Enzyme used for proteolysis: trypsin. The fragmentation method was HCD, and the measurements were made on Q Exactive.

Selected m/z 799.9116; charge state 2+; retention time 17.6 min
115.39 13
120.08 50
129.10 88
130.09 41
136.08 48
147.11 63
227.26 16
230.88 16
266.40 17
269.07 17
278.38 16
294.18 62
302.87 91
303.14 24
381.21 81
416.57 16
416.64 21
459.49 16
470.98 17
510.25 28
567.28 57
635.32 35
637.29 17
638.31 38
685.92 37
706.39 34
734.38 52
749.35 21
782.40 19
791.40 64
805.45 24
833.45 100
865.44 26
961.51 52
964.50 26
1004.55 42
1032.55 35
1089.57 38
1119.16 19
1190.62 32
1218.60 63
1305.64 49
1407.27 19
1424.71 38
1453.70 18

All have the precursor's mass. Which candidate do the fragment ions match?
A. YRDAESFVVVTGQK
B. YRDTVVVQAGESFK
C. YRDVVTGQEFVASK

Select B (YRDTVVVQAGESFK).

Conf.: 99%
Interpreted peaks:
* 147.11 = y1+
* 294.18 = y2+
* 381.21 = y3+
* 510.25 = y4+
* 567.28 = y5+
* 638.31 = y6+
* 865.44 = y8+
* 964.50 = y9+
* 635.32 = b5+
* 734.38 = b6+
* 833.45 = b7+
* 961.51 = b8+
* 1032.55 = b9+
* 1089.57 = b10+
* 1218.60 = b11+
* 1305.64 = b12+
* 129.10 = y1-H2O+
* 130.09 = y1-NH3+
* 749.35 = y7-NH3+
* 303.14 = b2-NH3+
* 706.39 = a6+
* 805.45 = a7+
* 1004.55 = a9+
* 1190.62 = a11+
* 791.40 = parent-NH3++
* 120.08 = F immonium
* 136.08 = Y immonium